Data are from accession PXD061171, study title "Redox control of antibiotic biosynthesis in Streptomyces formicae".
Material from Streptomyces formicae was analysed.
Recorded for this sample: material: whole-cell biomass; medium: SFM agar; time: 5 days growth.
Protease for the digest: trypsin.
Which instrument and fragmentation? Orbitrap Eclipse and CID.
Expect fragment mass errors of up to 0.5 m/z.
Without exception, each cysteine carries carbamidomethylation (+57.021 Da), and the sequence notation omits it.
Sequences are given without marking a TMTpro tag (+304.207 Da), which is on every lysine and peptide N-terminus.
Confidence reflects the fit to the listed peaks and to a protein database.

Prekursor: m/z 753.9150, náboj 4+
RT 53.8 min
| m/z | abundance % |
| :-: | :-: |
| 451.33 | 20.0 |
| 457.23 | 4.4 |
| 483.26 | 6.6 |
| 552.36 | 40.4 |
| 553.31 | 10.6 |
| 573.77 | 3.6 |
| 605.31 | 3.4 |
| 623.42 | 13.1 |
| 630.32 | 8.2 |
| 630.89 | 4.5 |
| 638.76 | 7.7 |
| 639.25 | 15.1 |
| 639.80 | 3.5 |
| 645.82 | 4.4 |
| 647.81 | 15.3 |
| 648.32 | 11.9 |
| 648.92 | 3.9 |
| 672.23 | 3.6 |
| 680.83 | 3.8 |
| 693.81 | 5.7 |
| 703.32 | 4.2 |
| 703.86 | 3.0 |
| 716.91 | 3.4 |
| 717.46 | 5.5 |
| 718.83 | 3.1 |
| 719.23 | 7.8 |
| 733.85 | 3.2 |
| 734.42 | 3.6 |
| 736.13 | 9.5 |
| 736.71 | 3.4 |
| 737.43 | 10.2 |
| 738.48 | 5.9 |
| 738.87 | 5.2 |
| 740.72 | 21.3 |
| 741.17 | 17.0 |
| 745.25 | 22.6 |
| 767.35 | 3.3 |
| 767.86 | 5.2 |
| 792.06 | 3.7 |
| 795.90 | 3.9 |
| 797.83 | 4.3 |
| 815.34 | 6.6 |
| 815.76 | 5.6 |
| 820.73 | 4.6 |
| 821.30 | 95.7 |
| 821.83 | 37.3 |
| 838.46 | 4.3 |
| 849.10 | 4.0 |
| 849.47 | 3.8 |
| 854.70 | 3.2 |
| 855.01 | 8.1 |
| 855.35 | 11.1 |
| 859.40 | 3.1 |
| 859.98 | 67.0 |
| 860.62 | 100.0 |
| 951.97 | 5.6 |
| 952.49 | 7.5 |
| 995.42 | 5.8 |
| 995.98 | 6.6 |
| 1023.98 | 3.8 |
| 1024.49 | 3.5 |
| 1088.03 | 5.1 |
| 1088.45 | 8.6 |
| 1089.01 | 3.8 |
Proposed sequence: KVEPLDDQGQPSSGQTNATK [near certain, 99%]
PTMs: only the fixed ones
Molecular formula: C110[13C]21H217N29[15N]6O44
Matched intensity: 29%
Bond coverage: 8 of 19
From protein: Branched-chain amino acid ABC transporter, amino acid-binding protein (KY5_1964, A0A291Q5U5)
Position in protein: 83-102
Neutral mass: 3011.631 Da
Specificity: one end was not made by the enzyme
Labelled peaks: y1 (451.33), y2 (552.36), y2 13C (553.31), y3 (623.42), y10++ (647.81), y4 (737.43), y4 13C (738.48), y12++ (740.72), y5 (838.46), b10++ (859.98), b12++ (951.97), b15++ (1088.03)